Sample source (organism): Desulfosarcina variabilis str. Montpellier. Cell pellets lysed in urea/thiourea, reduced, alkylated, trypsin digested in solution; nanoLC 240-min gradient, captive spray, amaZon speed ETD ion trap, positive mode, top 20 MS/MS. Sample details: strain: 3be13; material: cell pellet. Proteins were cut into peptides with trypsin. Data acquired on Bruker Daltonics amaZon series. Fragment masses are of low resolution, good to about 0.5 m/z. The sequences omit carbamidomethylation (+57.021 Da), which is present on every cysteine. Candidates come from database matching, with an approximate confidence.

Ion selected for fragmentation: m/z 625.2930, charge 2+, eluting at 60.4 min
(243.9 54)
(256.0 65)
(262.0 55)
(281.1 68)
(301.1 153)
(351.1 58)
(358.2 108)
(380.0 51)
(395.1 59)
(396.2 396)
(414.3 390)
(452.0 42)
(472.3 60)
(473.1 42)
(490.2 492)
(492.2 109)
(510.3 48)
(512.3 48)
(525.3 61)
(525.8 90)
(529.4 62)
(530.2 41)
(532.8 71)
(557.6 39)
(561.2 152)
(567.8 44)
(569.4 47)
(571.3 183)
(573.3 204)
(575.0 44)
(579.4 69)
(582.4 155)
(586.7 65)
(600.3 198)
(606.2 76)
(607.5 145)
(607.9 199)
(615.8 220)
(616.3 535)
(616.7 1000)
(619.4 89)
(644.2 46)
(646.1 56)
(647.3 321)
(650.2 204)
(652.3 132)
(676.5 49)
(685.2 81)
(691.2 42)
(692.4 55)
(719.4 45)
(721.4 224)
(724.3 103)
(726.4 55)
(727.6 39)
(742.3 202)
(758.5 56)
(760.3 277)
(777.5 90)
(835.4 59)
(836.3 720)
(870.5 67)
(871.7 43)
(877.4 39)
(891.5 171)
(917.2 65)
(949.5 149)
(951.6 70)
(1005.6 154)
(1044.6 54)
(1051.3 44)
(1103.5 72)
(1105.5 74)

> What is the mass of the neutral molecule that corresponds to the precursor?
Mass (neutral) 1248.571 Da, computed as (m/z − 1.00728) × 2.

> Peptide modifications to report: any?
Nope.

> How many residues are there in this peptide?
The peptide has 12 residues.

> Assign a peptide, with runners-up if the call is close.
GAATLDACPMDK (confidence 99%)

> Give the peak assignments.
262.0 is y2+ | 490.2 is y4+ | 650.2 is y5+ | 721.4 is y6+ | 836.3 is y7+ | 949.5 is y8+ | 525.8 is y9++ | 561.2 is y10++ | 301.1 is b4+ | 414.3 is b5+ | 529.4 is b6+ | 600.3 is b7+ | 760.3 is b8+ | 472.3 is y4-H2O+ | 396.2 is b5-H2O+ | 582.4 is b7-H2O+ | 742.3 is b8-H2O+ | 616.7 is precursor-H2O++